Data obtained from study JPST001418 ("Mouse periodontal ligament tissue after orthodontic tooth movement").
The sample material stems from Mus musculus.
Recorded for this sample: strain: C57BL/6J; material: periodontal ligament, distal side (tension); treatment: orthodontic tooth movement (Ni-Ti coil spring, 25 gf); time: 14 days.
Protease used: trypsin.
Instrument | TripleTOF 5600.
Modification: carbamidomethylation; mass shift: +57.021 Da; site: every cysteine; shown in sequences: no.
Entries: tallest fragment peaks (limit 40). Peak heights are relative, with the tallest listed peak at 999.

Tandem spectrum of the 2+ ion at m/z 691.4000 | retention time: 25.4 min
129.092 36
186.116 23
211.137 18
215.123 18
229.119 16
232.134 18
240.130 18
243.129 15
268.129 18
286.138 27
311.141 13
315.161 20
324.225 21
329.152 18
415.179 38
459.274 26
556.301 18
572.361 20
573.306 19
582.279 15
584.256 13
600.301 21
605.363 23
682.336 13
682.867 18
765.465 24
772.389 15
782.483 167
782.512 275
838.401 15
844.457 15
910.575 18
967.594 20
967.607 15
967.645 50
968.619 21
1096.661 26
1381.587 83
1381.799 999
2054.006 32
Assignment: GDLEGKPILLNGR
Confidence in the match: 0.99
Molecular formula: C60H104N18O19; Theoretical neutral mass: 1380.7725 Da; Error: +9.4 ppm; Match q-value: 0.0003; Protein match: Tenascin-N (Tnn, Q80Z71); Protein positions: 428-440; Species: Mus musculus
Interpreted peaks: 782.483 [y(7)+] | 415.179 [b(4)+] | 286.138 [b(3)+] | 459.274 [y(4)+] | 1096.661 [y(10)+] | 765.465 [y(7)-NH3+] | 605.363 [y(11)++] | 600.301 [b(6)+] | 324.225 [internal PIL] | 572.361 [y(5)+] | 329.152 [y(3)-NH3+] | 910.575 [y(8)+] | 682.867 [p-NH3++] | 268.129 [b(3)-H2O+] | 582.279 [b(6)-H2O+] | 967.607 [y(9)+]